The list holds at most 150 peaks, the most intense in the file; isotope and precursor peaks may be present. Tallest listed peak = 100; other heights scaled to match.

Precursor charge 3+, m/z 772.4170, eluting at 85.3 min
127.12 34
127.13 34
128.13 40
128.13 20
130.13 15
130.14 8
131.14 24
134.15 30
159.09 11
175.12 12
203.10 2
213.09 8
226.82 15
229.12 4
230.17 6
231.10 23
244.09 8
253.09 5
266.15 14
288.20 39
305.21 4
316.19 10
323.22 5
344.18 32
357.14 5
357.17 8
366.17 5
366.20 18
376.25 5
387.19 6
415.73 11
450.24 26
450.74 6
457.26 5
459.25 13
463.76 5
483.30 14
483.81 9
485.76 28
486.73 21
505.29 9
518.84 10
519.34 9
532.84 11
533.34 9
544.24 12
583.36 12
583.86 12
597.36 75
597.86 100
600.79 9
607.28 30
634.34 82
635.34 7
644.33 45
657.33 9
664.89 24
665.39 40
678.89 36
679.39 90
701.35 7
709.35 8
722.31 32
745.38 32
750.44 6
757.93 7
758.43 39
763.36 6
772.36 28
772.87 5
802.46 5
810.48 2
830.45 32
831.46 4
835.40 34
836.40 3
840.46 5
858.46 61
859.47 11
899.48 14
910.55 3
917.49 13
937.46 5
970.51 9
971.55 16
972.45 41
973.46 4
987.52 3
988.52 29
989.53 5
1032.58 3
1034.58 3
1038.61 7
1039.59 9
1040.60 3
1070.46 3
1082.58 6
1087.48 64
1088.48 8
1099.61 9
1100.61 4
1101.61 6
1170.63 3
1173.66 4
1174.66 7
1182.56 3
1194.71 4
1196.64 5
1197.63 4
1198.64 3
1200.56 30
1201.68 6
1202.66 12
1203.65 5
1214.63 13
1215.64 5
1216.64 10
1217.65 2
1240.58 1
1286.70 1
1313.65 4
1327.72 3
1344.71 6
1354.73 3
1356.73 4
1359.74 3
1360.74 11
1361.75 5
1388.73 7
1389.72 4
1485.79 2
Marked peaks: reporter at 127.12, reporter at 127.13, reporter at 128.13, reporter at 128.13, reporter at 130.13, reporter at 130.14, reporter at 131.14, reporter at 134.15, y1 at 175.12, y2 at 288.20, whole tag at 305.21, PSGD internal at 357.14, IDQ internal at 357.17, b1 at 376.25, SAID internal at 387.19, b2 at 505.29, b3 at 634.34, b3 iso1 at 635.34, y6 at 644.33, y7 at 745.38, a5 at 802.46, b5 at 830.45, b5 iso1 at 831.46, y8-18 at 840.46, y8 at 858.46, y8 iso1 at 859.47, b6-18 at 899.48, b6 at 917.49, y9 at 971.55, b7 at 988.52, b7 iso1 at 989.53, y10-17 at 1082.58, y10 at 1099.61, y10 iso1 at 1100.61, b8 at 1101.61, y11 at 1214.63, y11 iso1 at 1215.64, b9 at 1216.64, b9 iso1 at 1217.65, y12 at 1327.72, y14 at 1485.79
Candidate: [+304.2071]-AEEPVSAIDQILTPSGDIR (confident)
Modified residues: a TMTpro tag on the N-terminus; Molecular formula: C94[13C]7H168N24[15N]2O35; Calculated monoisotopic mass: 2314.2341 Da; Share of listed intensity explained: 36%; Backbone bonds with an ion: 14 of 18; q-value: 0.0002; Protein match: Endonuclease MutS2 (mutS, Q6MNH7); Protein positions: 122-140; Order taken from the database: P4-V5, P14-D17

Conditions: Source species: Bdellovibrio bacteriovorus HD100. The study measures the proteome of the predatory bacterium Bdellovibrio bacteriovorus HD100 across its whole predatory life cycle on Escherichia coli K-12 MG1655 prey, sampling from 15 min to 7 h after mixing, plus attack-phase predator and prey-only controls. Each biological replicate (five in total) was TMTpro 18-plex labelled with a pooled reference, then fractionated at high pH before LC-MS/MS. Sample details: strain: HD100 and K-12 MG1655; material: cell pellet; genotype: wild type; medium: Ca/HEPES buffer. enzyme=trypsin. The mass spectrometer used for acquisition was Orbitrap Fusion Lumos.